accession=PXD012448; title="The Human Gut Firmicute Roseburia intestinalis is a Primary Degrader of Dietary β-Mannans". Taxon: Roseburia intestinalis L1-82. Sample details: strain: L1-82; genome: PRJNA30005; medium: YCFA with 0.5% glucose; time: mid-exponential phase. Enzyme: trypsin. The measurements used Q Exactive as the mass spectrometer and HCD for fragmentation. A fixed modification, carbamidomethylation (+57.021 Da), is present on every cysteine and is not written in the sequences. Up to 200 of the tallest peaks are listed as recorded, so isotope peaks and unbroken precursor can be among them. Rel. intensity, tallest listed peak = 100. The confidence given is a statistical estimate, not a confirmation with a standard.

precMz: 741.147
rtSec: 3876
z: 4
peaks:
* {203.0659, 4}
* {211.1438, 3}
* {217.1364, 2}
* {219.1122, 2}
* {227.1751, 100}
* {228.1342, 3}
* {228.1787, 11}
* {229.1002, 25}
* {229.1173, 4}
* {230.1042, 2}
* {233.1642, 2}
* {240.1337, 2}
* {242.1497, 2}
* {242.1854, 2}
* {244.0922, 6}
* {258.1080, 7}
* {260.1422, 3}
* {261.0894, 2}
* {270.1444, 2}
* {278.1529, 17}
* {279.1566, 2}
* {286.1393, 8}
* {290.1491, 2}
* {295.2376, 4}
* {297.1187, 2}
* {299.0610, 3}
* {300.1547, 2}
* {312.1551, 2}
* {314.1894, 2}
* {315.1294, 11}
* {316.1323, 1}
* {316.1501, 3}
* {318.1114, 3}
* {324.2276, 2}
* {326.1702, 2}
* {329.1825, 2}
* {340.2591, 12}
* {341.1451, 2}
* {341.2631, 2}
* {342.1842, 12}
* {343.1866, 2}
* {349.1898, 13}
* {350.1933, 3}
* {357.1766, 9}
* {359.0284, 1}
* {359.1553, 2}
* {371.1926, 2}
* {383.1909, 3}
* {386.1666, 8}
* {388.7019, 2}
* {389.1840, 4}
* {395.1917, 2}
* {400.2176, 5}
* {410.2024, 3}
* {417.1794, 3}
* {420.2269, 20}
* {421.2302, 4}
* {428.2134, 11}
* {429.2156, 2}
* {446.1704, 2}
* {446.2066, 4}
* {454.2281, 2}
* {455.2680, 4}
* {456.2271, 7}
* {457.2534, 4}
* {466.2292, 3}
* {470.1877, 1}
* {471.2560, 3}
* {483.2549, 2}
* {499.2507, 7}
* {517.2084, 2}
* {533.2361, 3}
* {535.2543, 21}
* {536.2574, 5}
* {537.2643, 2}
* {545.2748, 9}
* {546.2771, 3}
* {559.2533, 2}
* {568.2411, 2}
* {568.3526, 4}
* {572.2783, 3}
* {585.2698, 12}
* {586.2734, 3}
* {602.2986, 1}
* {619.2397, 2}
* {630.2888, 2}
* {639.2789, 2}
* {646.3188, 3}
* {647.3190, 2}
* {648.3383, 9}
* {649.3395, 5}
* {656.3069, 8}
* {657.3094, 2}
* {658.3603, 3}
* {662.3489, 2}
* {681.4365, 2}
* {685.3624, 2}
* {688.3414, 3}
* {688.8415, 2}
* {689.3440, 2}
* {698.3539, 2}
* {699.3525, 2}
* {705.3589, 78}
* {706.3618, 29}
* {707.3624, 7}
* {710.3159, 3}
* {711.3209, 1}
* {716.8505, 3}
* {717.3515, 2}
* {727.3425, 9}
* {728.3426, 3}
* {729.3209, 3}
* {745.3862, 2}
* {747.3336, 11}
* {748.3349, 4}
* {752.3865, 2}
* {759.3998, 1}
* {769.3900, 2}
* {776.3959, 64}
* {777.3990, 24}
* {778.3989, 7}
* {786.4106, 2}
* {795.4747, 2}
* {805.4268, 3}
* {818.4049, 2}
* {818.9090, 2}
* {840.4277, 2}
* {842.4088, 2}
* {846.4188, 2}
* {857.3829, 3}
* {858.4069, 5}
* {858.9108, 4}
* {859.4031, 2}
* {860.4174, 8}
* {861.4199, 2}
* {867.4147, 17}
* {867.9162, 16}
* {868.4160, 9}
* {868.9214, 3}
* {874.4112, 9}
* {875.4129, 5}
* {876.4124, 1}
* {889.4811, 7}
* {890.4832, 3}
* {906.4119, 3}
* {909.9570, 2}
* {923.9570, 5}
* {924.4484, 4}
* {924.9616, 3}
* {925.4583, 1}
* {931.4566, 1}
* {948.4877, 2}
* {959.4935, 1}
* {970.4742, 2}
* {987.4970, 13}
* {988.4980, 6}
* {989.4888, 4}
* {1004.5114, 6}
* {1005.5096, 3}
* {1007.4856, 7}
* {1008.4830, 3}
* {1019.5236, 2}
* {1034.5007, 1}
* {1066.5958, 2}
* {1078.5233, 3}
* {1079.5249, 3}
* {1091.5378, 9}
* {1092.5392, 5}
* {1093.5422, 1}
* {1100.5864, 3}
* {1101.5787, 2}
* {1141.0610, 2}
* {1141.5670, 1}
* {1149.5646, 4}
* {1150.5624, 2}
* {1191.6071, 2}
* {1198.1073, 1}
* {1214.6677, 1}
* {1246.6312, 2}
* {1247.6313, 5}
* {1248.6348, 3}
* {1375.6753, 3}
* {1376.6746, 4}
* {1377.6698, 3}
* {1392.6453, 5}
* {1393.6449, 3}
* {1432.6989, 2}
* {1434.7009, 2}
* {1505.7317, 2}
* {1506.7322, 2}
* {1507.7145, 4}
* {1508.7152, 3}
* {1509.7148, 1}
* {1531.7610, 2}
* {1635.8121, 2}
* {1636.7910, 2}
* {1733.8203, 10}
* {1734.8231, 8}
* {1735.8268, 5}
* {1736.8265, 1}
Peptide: ILIPMINEAAFIKMEGVSDIAGIDAAMK (confident)
Molecular formula: C132H221N31O39S3; Theoretical neutral mass: 2960.5425 Da; Bonds covered: 21 of 27; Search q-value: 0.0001; Stretches of unproven order: P4-M5, F11-I12, G16-V17, M27-K28
Annotation: 203.0659 int(SD); 211.1438 int(IP); 219.1122 int(AF); 227.1751 b2; 228.1342 int(IN); 228.1787 b2 isotope; 229.1002 int(PM); 229.1173 int(DI); 230.1042 int(PM) isotope; 242.1497 int(IAG); 242.1854 int(IK); 244.0922 int(NE); 258.1080 int(DAA); 260.1422 y2-H2O; 261.0894 int(ME); 278.1529 y2; 279.1566 y2 isotope; 286.1393 int(EGV); 290.1491 int(AAF); 297.1187 int(NEA-H2O); 300.1547 int(DIA); 315.1294 int(NEA); 316.1323 int(NEA) isotope; 316.1501 int(SDI); 318.1114 int(MEG); 324.2276 int(LIP); 340.2591 b3; 341.2631 b3 isotope; 342.1842 int(IPM); 343.1866 int(IPM) isotope; 349.1898 y3; 350.1933 y3 isotope; 357.1766 int(INE); 359.1553 int(GVSD); 371.1926 int(IDAA); 386.1666 int(NEAA); 388.7019 y8^2+; 389.1840 int(KME); 417.1794 int(MEGV); 420.2269 y4; 421.2302 y4 isotope; 428.2134 int(INEA); 429.2156 int(INEA) isotope; 446.2066 int(KMEG); 455.2680 int(LIPM); 456.2271 int(PMIN); 535.2543 y5; 536.2574 y5 isotope; 537.2643 y5 2nd isotope; 568.3526 b5; 585.2698 int(PMINE); 586.2734 int(PMINE) isotope; 648.3383 y6; 649.3395 y6 isotope; 656.3069 int(PMINEA); 657.3094 int(PMINEA) isotope; 681.4365 b6; 705.3589 y7; 706.3618 y7 isotope; 707.3624 y7 2nd isotope; 776.3959 y8; 777.3990 y8 isotope; 778.3989 y8 2nd isotope; 795.4747 b7; 818.4049 y16^2+; 818.9090 y16^2+ isotope; 889.4811 y9; 890.4832 y9 isotope; 948.4877 y18^2+; 1004.5114 y10; 1005.5096 y10 isotope; 1019.5236 y20^2+; 1066.5958 b10; 1091.5378 y11; 1092.5392 y11 isotope; 1093.5422 y11 2nd isotope; 1141.0610 y22^2+; 1141.5670 y22^2+ isotope; 1247.6313 y13; 1248.6348 y13 isotope; 1376.6746 y14; 1377.6698 y14 isotope; 1507.7145 y15; 1508.7152 y15 isotope; 1509.7148 y15 2nd isotope; 1635.8121 y16